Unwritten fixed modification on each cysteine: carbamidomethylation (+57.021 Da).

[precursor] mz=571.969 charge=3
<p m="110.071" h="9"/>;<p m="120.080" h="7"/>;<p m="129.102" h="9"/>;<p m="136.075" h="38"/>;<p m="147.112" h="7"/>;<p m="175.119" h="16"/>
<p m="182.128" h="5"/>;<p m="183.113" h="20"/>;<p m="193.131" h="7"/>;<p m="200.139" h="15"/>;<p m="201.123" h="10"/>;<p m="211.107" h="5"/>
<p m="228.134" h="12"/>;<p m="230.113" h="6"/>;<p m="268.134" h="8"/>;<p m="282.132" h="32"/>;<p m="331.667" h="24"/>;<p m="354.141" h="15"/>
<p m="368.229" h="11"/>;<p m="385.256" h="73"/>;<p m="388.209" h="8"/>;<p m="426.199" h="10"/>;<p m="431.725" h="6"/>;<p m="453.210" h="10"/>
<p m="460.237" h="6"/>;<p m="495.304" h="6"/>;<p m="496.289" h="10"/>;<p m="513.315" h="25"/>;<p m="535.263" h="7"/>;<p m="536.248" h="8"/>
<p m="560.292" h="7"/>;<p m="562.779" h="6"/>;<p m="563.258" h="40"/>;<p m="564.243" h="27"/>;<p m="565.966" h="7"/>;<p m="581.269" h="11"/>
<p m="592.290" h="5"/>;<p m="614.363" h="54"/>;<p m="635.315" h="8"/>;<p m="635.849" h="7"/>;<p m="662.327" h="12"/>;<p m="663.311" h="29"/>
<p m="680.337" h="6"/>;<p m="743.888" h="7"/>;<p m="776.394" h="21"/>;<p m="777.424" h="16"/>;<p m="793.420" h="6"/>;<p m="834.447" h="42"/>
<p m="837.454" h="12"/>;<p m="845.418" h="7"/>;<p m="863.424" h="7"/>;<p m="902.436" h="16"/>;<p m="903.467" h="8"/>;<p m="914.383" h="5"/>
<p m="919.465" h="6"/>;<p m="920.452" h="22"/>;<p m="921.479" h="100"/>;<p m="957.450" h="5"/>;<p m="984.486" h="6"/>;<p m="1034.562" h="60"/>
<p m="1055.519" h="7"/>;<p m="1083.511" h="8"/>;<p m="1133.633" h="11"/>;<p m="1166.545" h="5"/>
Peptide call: QVSEHVLSGYTQPLR
Probability correct: 99%
PTMs: none; Calculated monoisotopic mass: 1712.8846 Da; Cleavages seen: 11 of 14; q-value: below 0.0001; Neutral mass: 1712.885 Da; Residues the ladder does not order: Q1-V2, S3-E4, P13-L14
Fragment assignments:
<p m="110.071" h="9"/> (immonium H);<p m="120.080" h="7"/> (unassigned);<p m="129.102" h="9"/> (unassigned);<p m="136.075" h="38"/> (immonium Y);<p m="147.112" h="7"/> (unassigned);<p m="175.119" h="16"/> (y1)
<p m="182.128" h="5"/> (unassigned);<p m="183.113" h="20"/> (internal-LS-H2O);<p m="193.131" h="7"/> (y3 2+);<p m="200.139" h="15"/> (a2);<p m="201.123" h="10"/> (internal-LS);<p m="211.107" h="5"/> (b2-NH3)
<p m="228.134" h="12"/> (b2);<p m="230.113" h="6"/> (internal-TQ);<p m="268.134" h="8"/> (unassigned);<p m="282.132" h="32"/> (b5-H2O 2+);<p m="331.667" h="24"/> (b6-H2O 2+);<p m="354.141" h="15"/> (internal-SEH)
<p m="368.229" h="11"/> (y3-NH3);<p m="385.256" h="73"/> (y3);<p m="388.209" h="8"/> (b7-H2O 2+);<p m="426.199" h="10"/> (b4-H2O);<p m="431.725" h="6"/> (b8-H2O 2+);<p m="453.210" h="10"/> (internal-VSEH)
<p m="460.237" h="6"/> (b9-H2O 2+);<p m="495.304" h="6"/> (y4-H2O);<p m="496.289" h="10"/> (y4-NH3);<p m="513.315" h="25"/> (y4);<p m="535.263" h="7"/> (unassigned);<p m="536.248" h="8"/> (unassigned)
<p m="560.292" h="7"/> (unassigned);<p m="562.779" h="6"/> (unassigned);<p m="563.258" h="40"/> (b5-H2O);<p m="564.243" h="27"/> (b5-NH3);<p m="565.966" h="7"/> (p-H2O 3+);<p m="581.269" h="11"/> (b5)
<p m="592.290" h="5"/> (b11-H2O 2+);<p m="614.363" h="54"/> (y5);<p m="635.315" h="8"/> (unassigned);<p m="635.849" h="7"/> (y11 2+);<p m="662.327" h="12"/> (b6-H2O);<p m="663.311" h="29"/> (b6-NH3)
<p m="680.337" h="6"/> (b6);<p m="743.888" h="7"/> (y13 2+);<p m="776.394" h="21"/> (b7-NH3);<p m="777.424" h="16"/> (y6);<p m="793.420" h="6"/> (b7);<p m="834.447" h="42"/> (y7)
<p m="837.454" h="12"/> (unassigned);<p m="845.418" h="7"/> (unassigned);<p m="863.424" h="7"/> (b8-NH3);<p m="902.436" h="16"/> (unassigned);<p m="903.467" h="8"/> (y8-H2O);<p m="914.383" h="5"/> (unassigned)
<p m="919.465" h="6"/> (b9-H2O);<p m="920.452" h="22"/> (b9-NH3);<p m="921.479" h="100"/> (y8);<p m="957.450" h="5"/> (unassigned);<p m="984.486" h="6"/> (unassigned);<p m="1034.562" h="60"/> (y9)
<p m="1055.519" h="7"/> (unassigned);<p m="1083.511" h="8"/> (b10-NH3);<p m="1133.633" h="11"/> (y10);<p m="1166.545" h="5"/> (unassigned)

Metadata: Sample species: Lathyrus oleraceus. Sample details: material: chloroplast membrane fraction; extract: sucrose gradient membrane fraction, in-gel tryptic digest. Protease for the digest: trypsin. Source instrument: Orbitrap Eclipse.